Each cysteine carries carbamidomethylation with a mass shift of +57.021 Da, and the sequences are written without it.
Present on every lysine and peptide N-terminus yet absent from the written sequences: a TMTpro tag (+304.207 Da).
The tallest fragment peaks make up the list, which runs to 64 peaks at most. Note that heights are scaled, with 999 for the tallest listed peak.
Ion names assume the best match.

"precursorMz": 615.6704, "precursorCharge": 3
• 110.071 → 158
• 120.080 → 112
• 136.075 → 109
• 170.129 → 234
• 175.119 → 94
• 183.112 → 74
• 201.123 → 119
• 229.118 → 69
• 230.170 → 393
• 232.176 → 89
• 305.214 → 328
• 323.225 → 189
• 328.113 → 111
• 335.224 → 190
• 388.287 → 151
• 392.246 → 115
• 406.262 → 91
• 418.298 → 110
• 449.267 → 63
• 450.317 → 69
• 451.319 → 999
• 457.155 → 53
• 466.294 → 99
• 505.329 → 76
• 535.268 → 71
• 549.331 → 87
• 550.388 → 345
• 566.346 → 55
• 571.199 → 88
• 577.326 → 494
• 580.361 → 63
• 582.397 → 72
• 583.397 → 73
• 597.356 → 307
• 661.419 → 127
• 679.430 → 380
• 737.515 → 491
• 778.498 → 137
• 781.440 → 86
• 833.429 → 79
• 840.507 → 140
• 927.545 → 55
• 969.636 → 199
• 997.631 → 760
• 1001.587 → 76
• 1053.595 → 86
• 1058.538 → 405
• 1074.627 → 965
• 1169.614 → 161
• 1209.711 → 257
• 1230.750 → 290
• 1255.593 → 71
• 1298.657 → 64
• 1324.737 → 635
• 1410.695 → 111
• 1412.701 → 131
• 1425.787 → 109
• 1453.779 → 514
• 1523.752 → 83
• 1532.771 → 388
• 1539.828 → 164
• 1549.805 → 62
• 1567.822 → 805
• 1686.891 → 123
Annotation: 175.119 -> y1, 305.214 -> tag ion, 392.246 -> b1, 449.267 -> b2, 549.331 -> a3, 577.326 -> b3, 833.429 -> y7, 1058.538 -> y9
Putative peptide: SGQPLPQSIQQAMR
Estimated probability: 90%
Calculated mass: 1843.9899 Da | Precursor mass error: -0.3 ppm | Explained intensity: 12% | Backbone bonds with an ion: 6 of 13 | Taxon: Mus musculus | Neutral mass: 1843.989 Da | Order not shown by the fragments: P4-L5, P6-Q7, S8-M13

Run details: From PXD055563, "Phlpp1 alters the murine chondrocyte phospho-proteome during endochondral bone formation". The sample comes from Mus musculus. The sample: material: chondrocytes; extract: total protein (unenriched); fraction: 03. The digest was prepared with trypsin. Instrument | Orbitrap Fusion Lumos.